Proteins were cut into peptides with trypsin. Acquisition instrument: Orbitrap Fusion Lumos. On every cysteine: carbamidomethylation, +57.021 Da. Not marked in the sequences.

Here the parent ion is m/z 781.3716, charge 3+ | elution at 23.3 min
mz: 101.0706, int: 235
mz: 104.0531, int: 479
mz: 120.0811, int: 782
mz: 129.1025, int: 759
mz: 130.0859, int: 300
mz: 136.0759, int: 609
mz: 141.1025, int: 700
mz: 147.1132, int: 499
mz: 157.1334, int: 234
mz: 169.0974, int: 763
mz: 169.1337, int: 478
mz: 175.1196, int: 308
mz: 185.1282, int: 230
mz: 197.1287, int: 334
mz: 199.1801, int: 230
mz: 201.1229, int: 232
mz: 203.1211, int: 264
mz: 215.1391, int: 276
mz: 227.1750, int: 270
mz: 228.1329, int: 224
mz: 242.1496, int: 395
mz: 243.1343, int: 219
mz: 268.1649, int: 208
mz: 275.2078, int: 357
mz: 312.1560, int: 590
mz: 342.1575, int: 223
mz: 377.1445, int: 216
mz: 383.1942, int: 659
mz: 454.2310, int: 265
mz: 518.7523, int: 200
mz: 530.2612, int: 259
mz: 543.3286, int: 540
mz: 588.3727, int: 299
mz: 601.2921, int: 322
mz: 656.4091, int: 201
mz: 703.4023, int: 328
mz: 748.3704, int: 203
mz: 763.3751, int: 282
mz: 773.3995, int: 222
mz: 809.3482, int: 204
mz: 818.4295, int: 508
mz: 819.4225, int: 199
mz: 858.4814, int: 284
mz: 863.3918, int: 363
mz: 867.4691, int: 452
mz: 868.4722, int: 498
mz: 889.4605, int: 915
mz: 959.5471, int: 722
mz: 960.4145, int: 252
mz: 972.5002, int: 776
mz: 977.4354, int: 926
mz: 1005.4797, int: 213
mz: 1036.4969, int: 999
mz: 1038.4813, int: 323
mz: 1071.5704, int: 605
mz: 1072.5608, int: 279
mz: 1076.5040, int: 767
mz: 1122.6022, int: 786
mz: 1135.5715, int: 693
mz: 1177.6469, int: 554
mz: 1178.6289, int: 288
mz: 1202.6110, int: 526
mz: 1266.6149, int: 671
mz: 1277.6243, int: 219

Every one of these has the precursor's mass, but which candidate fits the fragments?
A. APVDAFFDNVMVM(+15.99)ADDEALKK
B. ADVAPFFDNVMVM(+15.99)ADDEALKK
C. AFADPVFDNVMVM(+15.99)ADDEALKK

It's A: APVDAFFDNVMVM(+15.99)ADDEALKK. Looking at matched b and y ions, we get 19 for A, 16 for B and 15 for C.

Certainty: 0.90
Competing matches: PAVDAFFDNVMVM(+15.99)ADDEALKK (prob. 0.05)
Annotation, taking the likeliest candidate:
mz,ion
147.1132,y1
275.2078,y2
588.3727,y5
703.4023,y6
818.4295,y7
889.4605,y8
1036.4969,y9
518.7523,y9(2+)
1135.5715,y10
1266.6149,y11
169.0974,b2
268.1649,b3
383.1942,b4
454.2310,b5
601.2921,b6
748.3704,b7
863.3918,b8
977.4354,b9
1076.5040,b10
129.1025,y1-H2O
130.0859,y1-NH3
972.5002,y9-CH4SO
1071.5704,y10-CH4SO
1202.6110,y11-CH4SO
960.4145,b9-NH3
141.1025,a2
157.1334,internal AL-CO
169.1337,internal PV-CO
185.1282,internal AL
197.1287,internal PV
312.1560,internal PVD
377.1445,internal FDN
530.2612,internal PVDAF
104.0531,imm(M)
120.0811,imm(F)